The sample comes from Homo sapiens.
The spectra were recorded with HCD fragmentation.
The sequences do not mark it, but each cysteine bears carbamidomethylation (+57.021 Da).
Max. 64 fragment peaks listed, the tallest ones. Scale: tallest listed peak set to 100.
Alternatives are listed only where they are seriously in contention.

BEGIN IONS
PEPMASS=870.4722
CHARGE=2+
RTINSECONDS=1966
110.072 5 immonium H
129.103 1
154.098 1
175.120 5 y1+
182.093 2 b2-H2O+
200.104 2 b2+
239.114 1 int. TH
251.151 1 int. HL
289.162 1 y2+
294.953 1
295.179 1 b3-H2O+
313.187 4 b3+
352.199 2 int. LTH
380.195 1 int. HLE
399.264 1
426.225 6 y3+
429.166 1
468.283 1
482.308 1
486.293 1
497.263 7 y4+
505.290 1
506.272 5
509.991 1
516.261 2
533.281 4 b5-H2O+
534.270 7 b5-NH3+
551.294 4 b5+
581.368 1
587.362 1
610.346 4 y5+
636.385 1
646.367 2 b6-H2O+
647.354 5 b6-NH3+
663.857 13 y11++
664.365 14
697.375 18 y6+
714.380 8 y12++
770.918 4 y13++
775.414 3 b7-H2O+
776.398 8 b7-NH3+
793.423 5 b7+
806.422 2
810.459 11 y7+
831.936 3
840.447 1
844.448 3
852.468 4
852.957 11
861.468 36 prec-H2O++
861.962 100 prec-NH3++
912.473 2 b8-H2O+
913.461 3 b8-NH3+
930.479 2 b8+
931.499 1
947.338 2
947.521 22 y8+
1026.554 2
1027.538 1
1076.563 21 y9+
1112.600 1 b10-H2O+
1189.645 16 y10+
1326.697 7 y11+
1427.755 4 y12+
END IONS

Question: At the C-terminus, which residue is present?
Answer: It is arginine (R).

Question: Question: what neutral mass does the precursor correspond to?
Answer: Neutral mass = 2 × (m/z − 1.00728) = 1738.930 Da.

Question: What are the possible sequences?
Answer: QALTHLEHLSLAHNR - firm

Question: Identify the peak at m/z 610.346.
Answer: The ion y5+ accounts for m/z 610.346: the last 5 residues (LAHNR), charge 1+.

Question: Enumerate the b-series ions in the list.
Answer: b2, b3, b5, b7 and b8.